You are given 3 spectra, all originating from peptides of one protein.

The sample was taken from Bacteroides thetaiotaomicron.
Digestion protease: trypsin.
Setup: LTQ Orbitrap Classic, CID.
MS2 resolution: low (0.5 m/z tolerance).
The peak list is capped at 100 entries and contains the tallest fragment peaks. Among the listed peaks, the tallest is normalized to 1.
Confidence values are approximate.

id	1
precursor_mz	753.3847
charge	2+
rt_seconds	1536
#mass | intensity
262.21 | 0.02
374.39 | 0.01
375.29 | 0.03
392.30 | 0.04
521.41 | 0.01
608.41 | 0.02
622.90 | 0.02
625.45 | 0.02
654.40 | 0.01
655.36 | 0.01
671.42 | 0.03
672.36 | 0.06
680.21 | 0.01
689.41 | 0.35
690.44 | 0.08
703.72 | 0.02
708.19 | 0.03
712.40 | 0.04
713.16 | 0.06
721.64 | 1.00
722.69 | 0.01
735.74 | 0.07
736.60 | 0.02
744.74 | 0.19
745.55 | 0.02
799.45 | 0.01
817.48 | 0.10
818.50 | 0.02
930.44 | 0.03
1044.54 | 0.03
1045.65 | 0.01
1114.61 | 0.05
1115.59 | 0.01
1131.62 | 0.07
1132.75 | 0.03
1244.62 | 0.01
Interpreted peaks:
* 392.30 = y4
* 930.44 = y9
* 1044.54 = y10
* 1131.62 = y11
* 689.41 = y7 or b6
* 817.48 = y8 or b7
* 744.74 = parent-H2O^2
* 1045.65 = y10 13C
* 1132.75 = y11 13C
Best match: M(+15.99)NLSNLKPAEGSTK
Posterior probability: 0.99
Could also be: none close

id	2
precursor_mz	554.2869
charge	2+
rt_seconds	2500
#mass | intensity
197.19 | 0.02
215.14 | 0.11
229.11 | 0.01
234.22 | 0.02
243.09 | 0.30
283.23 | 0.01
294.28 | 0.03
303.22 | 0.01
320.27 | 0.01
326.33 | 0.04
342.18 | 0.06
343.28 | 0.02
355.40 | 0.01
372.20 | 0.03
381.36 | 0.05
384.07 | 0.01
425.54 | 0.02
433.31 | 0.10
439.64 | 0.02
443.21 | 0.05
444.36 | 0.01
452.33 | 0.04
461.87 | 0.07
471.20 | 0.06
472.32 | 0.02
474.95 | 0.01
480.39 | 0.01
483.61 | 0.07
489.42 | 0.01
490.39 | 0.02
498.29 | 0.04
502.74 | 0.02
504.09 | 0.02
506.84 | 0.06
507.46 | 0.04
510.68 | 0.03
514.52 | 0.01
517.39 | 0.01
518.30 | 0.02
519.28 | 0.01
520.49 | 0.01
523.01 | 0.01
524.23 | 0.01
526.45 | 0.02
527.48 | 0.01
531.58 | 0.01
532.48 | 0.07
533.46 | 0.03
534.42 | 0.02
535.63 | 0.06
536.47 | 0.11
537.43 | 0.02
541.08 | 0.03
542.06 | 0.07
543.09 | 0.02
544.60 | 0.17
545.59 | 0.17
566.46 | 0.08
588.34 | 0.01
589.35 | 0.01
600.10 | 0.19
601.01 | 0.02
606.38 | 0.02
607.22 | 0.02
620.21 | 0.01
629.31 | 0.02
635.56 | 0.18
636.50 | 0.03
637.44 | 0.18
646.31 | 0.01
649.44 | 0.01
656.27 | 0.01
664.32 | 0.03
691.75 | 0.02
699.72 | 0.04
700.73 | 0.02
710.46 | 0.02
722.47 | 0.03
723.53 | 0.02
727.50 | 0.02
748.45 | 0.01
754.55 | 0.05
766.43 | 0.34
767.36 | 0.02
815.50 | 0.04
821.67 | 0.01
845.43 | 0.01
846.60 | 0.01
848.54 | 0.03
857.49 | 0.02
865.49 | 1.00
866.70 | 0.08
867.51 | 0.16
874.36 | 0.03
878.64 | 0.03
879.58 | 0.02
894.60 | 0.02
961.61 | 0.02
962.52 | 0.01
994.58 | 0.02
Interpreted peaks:
* 381.36 = y3
* 452.33 = y4
* 566.46 = y5
* 637.44 = y6
* 766.43 = y7
* 865.49 = y8
* 433.31 = y8^2
* 994.58 = y9
* 243.09 = b2
* 342.18 = b3
* 471.20 = b4
* 727.50 = b7
* 874.36 = b8
* 961.61 = b9
* 848.54 = y8-NH3
* 857.49 = b8-NH3
* 215.14 = a2
* 443.21 = a4
* 472.32 = b4 13C
* 767.36 = y7 13C
* 962.52 = b9 13C
Best match: LEVEANAFSK
Posterior probability: 0.99
Could also be: none close

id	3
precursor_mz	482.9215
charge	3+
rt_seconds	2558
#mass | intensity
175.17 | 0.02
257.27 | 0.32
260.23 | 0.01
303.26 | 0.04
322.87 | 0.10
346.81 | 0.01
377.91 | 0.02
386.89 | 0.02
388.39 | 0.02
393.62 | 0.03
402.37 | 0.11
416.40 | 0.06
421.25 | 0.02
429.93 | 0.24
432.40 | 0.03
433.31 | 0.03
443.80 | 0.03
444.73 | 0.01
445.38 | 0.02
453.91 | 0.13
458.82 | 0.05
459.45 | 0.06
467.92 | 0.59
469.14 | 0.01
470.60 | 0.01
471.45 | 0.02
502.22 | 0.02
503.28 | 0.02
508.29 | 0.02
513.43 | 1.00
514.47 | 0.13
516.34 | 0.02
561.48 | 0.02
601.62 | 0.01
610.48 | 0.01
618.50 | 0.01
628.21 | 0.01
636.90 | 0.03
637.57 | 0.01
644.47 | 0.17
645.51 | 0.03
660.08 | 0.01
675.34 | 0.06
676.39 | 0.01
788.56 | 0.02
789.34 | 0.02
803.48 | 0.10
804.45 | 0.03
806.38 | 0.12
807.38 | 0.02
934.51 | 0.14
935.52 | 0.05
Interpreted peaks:
* 303.26 = y2
* 416.40 = y3
* 513.43 = y4
* 644.47 = y5
* 322.87 = y5^2
* 386.89 = y6^2
* 443.80 = y8^2
* 432.40 = b4
* 675.34 = b7
* 803.48 = b8
* 402.37 = b8^2
* 934.51 = b9
* 467.92 = b9^2
* 636.90 = b12^2
* 458.82 = b9-H2O^2
* 257.27 = a3
* 514.47 = y4 13C
* 645.51 = y5 13C
* 676.39 = b7 13C
* 804.45 = b8 13C
* 935.52 = b9 13C
Best match: KVGFEGGQMPLQR
Posterior probability: 0.99
Could also be: none close

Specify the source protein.
Large ribosomal subunit protein uL15 (rplO, Q8A495).

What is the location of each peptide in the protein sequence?
MNLSNLKPAEGSTK (1-14), KVGFEGGQMPLQR (47-59), LEVEANAFSK (123-132).

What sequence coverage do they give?
37/148 residues (25%).